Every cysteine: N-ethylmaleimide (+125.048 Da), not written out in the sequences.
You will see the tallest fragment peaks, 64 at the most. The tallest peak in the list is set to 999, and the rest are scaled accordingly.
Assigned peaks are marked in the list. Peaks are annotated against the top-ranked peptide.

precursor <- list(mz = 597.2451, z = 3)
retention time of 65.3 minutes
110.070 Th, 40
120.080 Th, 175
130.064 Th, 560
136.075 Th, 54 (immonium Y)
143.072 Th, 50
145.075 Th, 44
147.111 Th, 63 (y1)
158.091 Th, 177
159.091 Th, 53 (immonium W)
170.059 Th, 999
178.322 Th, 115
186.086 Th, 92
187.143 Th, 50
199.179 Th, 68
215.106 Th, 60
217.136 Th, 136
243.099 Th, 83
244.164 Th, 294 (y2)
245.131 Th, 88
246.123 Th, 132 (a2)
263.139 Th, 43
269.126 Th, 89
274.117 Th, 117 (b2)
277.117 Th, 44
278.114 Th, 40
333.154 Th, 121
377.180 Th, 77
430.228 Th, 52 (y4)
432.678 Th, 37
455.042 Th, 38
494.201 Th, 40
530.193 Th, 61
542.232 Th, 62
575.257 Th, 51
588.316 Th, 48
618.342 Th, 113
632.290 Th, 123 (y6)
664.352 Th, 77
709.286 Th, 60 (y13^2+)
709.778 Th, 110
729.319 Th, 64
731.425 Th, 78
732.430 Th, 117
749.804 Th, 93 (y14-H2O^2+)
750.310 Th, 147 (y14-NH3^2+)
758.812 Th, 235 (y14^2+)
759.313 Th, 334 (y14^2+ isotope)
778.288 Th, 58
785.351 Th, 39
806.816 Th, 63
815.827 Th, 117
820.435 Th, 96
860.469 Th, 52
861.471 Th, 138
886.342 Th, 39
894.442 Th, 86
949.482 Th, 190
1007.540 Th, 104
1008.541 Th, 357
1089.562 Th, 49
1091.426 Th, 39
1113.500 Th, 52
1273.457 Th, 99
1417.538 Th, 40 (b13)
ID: SWVYNVAADVSDGEPK, carrying an iron(III) ion in place of three protons (+52.911 Da) at an undetermined site - 40%; none of these - 60%
Neutral mass: 1788.713 Da

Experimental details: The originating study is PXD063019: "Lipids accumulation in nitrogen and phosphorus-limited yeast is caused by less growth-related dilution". The study covers Yarrowia lipolytica and Rhodotorula toruloides. Conditions of this sample: strain: IFO0880; material: cells; method: label-free data-dependent acquisition, Orbitrap Fusion Lumos. The protease used was trypsin. The method of fragmentation was HCD.